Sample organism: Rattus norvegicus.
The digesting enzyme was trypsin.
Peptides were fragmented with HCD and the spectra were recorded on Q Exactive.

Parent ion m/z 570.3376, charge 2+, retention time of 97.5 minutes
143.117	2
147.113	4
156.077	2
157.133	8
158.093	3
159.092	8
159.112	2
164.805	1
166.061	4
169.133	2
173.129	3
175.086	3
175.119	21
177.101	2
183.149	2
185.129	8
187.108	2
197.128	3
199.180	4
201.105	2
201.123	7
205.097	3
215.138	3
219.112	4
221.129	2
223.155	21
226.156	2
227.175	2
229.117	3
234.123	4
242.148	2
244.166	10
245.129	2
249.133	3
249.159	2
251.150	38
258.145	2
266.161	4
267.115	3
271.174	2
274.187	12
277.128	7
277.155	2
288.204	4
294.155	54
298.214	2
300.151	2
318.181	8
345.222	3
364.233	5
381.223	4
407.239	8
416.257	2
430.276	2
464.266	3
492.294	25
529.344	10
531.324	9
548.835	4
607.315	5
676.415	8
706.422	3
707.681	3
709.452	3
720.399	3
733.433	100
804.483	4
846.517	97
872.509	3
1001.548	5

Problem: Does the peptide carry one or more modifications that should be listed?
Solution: Reportable modification: yes; carbamylation on the N-terminus.

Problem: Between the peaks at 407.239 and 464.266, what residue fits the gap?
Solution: With a residue mass of 57.021, glycine (G) matches the gap of 57.027.

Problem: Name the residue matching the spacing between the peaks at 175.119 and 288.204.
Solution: A gap of 113.085 fits leucine or isoleucine (L/I), residue mass 113.084.

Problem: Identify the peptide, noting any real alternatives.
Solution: [+43.0058]-LHLGFIQIR, 85%

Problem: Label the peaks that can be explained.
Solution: 158.093 = y1-17, 175.119 = y1, 177.101 = int. GF-28, 205.097 = int. GF, 223.155 = int. HL-28, 242.148 = int. IQ, 251.150 = int. HL, 266.161 = a2, 271.174 = y2-17, 288.204 = y2, 294.155 = b2, 318.181 = int. LGF, 407.239 = b3, 416.257 = y3, 464.266 = b4, 492.294 = y8^2, 529.344 = y4, 676.415 = y5, 733.433 = y6, 846.517 = y7

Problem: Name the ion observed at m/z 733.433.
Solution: For m/z 733.433, the assignment is y6: the last 6 residues (GFIQIR), charge 1+.

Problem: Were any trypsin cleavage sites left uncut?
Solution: No.